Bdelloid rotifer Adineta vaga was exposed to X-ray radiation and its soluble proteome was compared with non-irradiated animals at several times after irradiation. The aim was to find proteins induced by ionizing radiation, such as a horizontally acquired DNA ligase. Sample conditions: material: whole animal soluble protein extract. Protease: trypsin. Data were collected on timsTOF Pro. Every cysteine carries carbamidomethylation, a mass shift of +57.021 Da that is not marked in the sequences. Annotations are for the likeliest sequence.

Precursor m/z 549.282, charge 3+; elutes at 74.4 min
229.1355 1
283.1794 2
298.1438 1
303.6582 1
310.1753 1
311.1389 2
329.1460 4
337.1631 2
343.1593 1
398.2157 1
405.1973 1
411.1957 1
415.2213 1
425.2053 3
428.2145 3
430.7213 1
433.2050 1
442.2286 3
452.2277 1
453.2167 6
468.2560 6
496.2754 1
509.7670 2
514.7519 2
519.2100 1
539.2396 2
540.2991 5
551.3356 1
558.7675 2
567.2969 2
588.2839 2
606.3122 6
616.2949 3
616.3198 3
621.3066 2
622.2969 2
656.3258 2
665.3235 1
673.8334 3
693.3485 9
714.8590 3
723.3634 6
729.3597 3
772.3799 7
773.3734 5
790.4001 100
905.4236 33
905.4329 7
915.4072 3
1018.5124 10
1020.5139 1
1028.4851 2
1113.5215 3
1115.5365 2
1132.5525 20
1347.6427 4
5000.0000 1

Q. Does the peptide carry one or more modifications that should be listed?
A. Negative.

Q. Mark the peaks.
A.
mz,ion
606.3122,y4
303.6582,y4++
693.3485,y5
790.4001,y6
905.4236,y7
453.2167,y7++
1018.5124,y8
509.7670,y8++
1132.5525,y9
616.3198,y10++
673.8334,y11++
723.3634,y12++
415.2213,b4
452.2277,y3-NH3
772.3799,y6-H2O
773.3734,y6-NH3
1115.5365,y9-NH3
665.3235,y11-NH3++
714.8590,y12-NH3++
496.2754,b5-H2O
329.1460,internal DVN
343.1593,internal NLD
428.2145,internal VDVN
442.2286,internal DVNL

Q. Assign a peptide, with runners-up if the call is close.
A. TVVDVNLDPSHFFR (almost certain, 99%)

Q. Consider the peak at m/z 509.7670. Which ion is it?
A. Ion y8++ is the peak at m/z 509.7670: the last 8 residues (LDPSHFFR), charge 2+.